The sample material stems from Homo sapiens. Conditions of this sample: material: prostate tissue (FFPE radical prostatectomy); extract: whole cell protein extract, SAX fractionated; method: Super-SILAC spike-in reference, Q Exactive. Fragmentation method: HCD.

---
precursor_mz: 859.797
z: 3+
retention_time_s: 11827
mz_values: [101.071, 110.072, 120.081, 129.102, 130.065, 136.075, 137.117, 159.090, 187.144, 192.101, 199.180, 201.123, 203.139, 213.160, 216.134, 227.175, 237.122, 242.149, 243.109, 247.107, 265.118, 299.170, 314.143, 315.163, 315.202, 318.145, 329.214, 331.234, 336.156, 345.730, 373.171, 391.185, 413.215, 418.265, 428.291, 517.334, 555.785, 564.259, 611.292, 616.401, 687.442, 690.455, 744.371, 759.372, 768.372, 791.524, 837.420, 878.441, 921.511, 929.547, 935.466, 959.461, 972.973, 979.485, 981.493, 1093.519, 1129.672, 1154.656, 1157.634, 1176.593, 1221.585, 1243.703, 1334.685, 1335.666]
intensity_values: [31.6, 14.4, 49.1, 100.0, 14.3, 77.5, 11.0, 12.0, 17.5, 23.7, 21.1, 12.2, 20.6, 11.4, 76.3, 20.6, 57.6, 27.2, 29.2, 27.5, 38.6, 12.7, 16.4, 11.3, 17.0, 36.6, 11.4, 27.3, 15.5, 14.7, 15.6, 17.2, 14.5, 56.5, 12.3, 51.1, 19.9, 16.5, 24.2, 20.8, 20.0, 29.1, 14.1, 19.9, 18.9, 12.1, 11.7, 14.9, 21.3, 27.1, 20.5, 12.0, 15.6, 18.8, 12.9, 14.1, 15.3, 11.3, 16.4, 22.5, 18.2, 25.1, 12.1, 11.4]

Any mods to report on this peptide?
No.

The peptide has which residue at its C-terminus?
Alanine, i.e. A.

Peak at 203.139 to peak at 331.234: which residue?
A difference of 128.095 is observed; it matches lysine (K), residue mass 128.095.

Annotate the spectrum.
ion	m/z
y(2)	203.14
y(3)	331.23
y(4)	418.27
y(5)	517.33
y(6)	616.40
y(7)	687.44
y(9)	929.55
y(11)	1129.67
y(12)	1243.70
b(2)	265.12
b(3)	336.16
b(5)	564.26
b(7)	878.44
b(8)	979.49
b(9)	1093.52
b(10)	1221.59
b(10)^2	611.29
b(11)	1334.69
b(13)^2	768.37
b(17)^2	981.49
y(4)-17^2	201.12
b(2)-18	247.11
b(3)-18	318.15
b(13)-18^2	759.37
b(17)-17^2	972.97
a(2)	237.12
SK internal	216.13
QL internal	242.15
NQ internal	243.11
QAV internal	299.17
VSK internal	315.20
NQAV internal	413.22
imm. Q	101.07
imm. Y	136.08
imm. W	159.09

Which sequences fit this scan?
YTALDKWTNQLNSLNQAVVSKLA
Confidence: 0.99

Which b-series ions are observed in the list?
b2, b3, b5, b7, b8, b9, b10, b11, b13 and b17.

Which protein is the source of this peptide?
COP9 signalosome complex subunit 2 (COPS2, P61201), residues 421 to 443.